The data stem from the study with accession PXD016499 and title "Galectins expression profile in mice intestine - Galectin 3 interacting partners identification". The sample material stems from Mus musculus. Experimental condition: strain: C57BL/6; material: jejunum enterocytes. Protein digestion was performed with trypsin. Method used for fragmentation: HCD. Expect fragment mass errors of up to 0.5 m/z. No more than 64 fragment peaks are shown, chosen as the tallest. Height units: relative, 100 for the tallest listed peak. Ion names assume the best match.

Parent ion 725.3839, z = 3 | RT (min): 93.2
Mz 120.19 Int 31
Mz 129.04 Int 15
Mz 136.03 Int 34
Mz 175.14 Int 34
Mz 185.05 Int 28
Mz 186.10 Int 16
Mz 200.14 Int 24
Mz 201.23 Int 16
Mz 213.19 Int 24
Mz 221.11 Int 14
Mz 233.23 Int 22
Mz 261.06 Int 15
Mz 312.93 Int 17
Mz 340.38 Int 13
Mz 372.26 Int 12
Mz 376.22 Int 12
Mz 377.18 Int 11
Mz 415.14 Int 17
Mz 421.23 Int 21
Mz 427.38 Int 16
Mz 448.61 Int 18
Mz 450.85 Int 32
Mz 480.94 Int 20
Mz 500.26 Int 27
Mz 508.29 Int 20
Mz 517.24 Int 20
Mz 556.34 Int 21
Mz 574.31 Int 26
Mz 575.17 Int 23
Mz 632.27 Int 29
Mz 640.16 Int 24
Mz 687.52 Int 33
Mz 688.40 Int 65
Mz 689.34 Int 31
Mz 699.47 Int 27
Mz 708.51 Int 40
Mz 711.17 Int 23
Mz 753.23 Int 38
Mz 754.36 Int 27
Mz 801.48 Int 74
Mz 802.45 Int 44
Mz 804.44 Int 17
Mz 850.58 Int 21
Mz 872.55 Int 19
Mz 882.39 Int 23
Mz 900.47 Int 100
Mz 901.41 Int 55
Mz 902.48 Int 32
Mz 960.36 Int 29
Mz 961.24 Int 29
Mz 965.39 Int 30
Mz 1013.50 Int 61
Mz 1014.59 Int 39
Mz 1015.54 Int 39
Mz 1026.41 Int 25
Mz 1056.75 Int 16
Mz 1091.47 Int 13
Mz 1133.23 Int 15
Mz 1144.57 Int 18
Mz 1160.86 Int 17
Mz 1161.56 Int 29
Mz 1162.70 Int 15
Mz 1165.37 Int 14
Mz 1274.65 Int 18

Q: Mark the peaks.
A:
- 120.19: immonium F
- 129.04: a1+ or b2++
- 175.14: y1+
- 450.85: b8++ or y9++
- 500.26: b4+
- 517.24: y5+
- 556.34: y6-H2O+
- 574.31: y6+
- 687.52: b12++
- 688.40: y7+
- 689.34: y7+ isotope
- 801.48: y8+
- 802.45: y8+ isotope
- 900.47: y9+ or b8+
- 960.36: y18++
- 1013.50: b9+
- 1144.57: y11-NH3+
- 1161.56: y11+
- 1162.70: y11+ isotope
- 1274.65: b11+ or y12+

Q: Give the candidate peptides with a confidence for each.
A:
1. RVDEPGVFIFNVLNGGVADR (confidence 99%)

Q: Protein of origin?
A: E3 ubiquitin-protein ligase LNX (Lnx1, O70263), residues 404 to 423.

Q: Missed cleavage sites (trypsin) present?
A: 1, C-terminal to R1.

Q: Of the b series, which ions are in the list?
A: b4, b9 and b12.